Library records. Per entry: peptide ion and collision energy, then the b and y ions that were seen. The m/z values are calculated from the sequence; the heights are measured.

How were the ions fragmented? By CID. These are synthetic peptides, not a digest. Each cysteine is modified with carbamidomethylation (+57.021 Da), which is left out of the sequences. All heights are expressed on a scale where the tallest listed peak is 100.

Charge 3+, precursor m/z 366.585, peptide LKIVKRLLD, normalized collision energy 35
134.045 4 "y1"; 242.186 6 "b2"; 291.721 1 "b5^2"; 322.708 7 "y5^2"; 355.270 3 "b3";
372.242 3 "y6^2"; 426.313 7 "b7^2"; 428.784 100 "y7^2"; 482.855 29 "b8^2"; 492.832 57 "y8^2";
516.314 3 "y4"; 644.409 7 "y5"; 743.477 3 "y6"

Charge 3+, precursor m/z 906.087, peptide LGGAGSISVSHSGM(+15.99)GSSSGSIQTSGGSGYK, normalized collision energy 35
367.198 7 "y3"; 442.709 1 "y9^2"; 443.225 4 "b6"; 454.230 6 "y4"; 483.754 1 "b11^2";
499.251 2 "y10^2"; 511.251 11 "y5"; 527.270 6 "b12^2"; 556.309 6 "b7"; 568.273 27 "y6";
614.794 3 "y13^2"; 629.298 4 "b14^2"; 655.305 57 "y7"; 658.310 9 "y14^2"; 701.826 20 "y15^2";
730.337 6 "y16^2"; 742.409 12 "b9"; 744.841 9 "b17^2"; 756.352 55 "y8"; 788.357 18 "b18^2";
816.868 11 "b19^2"; 829.441 9 "b10"; 832.365 9 "y18^2"; 860.384 31 "b20^2"; 875.881 7 "y19^2";
884.411 96 "y9"; 944.411 13 "y20^2"; 966.500 12 "b11"; 980.955 25 "b22^2"; 987.927 38 "y21^2";
997.495 27 "y10"; 1031.479 16 "b23^2"; 1037.461 9 "y22^2"; 1053.532 4 "b12"; 1074.995 17 "b24^2";
1080.977 100 "y23^2"; 1084.527 31 "y11"; 1110.554 9 "b13"; 1132.016 3 "b26^2"; 1137.519 41 "y24^2";
1141.548 34 "y12"; 1209.546 54 "y26^2"; 1228.580 18 "y13"; 1245.064 8 "y27^2"; 1257.589 10 "b14";
1285.575 21 "b29^2"; 1314.611 3 "b15"; 1315.612 24 "y14"; 1401.643 8 "b16"; 1402.645 11 "y15";
1459.666 5 "y16"; 1488.675 1 "b17"; 1575.707 1 "b18"; 1832.844 5 "b21"

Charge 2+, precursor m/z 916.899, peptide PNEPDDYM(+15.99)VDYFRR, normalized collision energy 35
331.220 2 "y2"; 341.146 18 "b3"; 438.198 5 "b4"; 478.288 3 "y3"; 501.745 6 "y7^2";
553.225 30 "b5"; 583.277 13 "y8^2"; 640.790 24 "y9^2"; 641.352 100 "y4"; 668.252 91 "b6";
698.304 3 "y10^2"; 746.830 57 "y11^2"; 756.379 7 "y5"; 811.351 2 "y12^2"; 829.843 8 "b13^2";
831.316 23 "b7"; 855.447 16 "y6"; 868.373 11 "y13^2"; 1002.483 14 "y7"; 1077.419 2 "b9";
1165.546 53 "y8"; 1192.446 52 "b10"; 1280.573 21 "y9"; 1492.653 2 "y11"; 1658.679 8 "b13"

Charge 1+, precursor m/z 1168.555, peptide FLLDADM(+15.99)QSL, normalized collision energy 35
347.193 2 "y3"; 374.244 2 "b3"; 489.271 6 "b4"; 494.228 19 "y4"; 560.308 11 "b5";
609.255 22 "y5"; 675.335 25 "b6"; 680.292 17 "y6"; 795.319 31 "y7"; 822.370 39 "b7";
908.403 63 "y8"; 950.429 100 "b8"; 1021.487 4 "y9"; 1037.461 97 "b9"

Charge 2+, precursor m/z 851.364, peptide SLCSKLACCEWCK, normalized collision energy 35
307.143 13 "y2"; 361.154 7 "b3"; 380.705 1 "b7^2"; 448.186 5 "b4"; 460.720 2 "b8^2";
471.667 1 "y6^2"; 493.223 22 "y3"; 507.186 1 "y7^2"; 576.281 8 "b5"; 605.257 4 "b10^2";
622.265 9 "y4"; 627.775 6 "y9^2"; 671.291 35 "y10^2"; 689.365 35 "b6"; 698.296 5 "b11^2";
751.306 56 "y11^2"; 760.402 30 "b7"; 778.312 7 "b12^2"; 782.296 25 "y5"; 807.848 20 "y12^2";
920.433 10 "b8"; 942.327 55 "y6"; 1013.364 100 "y7"; 1080.464 6 "b9"; 1126.448 83 "y8";
1209.506 23 "b10"; 1254.543 13 "y9"; 1341.575 17 "y10"; 1395.585 17 "b11"; 1501.605 4 "y11";
1555.616 8 "b12"

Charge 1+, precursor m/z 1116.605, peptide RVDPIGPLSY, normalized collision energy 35
371.204 100 "b3"; 479.250 3 "y4"; 536.271 6 "y5"; 581.341 5 "b5"; 638.362 6 "b6";
735.415 1 "b7"; 746.408 21 "y7"; 848.499 4 "b8"; 861.435 2 "y8"; 935.531 13 "b9"

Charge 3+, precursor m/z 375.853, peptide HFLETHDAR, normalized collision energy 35
175.119 3 "y1"; 199.613 1 "b3^2"; 246.156 51 "y2"; 249.625 29 "y4^2"; 285.135 24 "b2";
300.148 100 "y5^2"; 361.183 49 "y3"; 364.670 3 "y6^2"; 383.188 4 "b6^2"; 398.219 5 "b3";
421.212 26 "y7^2"; 440.701 25 "b7^2"; 476.220 2 "b8^2"; 494.746 51 "y8^2"; 498.242 12 "y4";
527.261 41 "b4"; 599.290 8 "y5"; 628.309 8 "b5"; 728.332 7 "y6"

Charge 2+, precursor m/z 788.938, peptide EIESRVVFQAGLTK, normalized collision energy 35
248.160 4 "y2"; 361.245 4 "y3"; 418.266 13 "y4"; 459.209 4 "b4"; 480.761 2 "b8^2";
489.303 18 "y5"; 544.790 9 "b9^2"; 559.838 4 "y10^2"; 603.354 62 "y11^2"; 608.820 4 "b11^2";
615.310 100 "b5"; 617.362 9 "y6"; 667.875 9 "y12^2"; 714.378 22 "b6"; 715.886 13 "b13^2";
724.417 49 "y13^2"; 764.430 29 "y7"; 813.446 24 "b7"; 863.499 13 "y8"; 960.515 16 "b8";
962.567 11 "y9"; 1088.573 27 "b9"; 1118.668 4 "y10"; 1159.611 18 "b10"; 1216.632 11 "b11";
1329.716 33 "b12"; 1334.743 9 "y12"; 1430.764 16 "b13"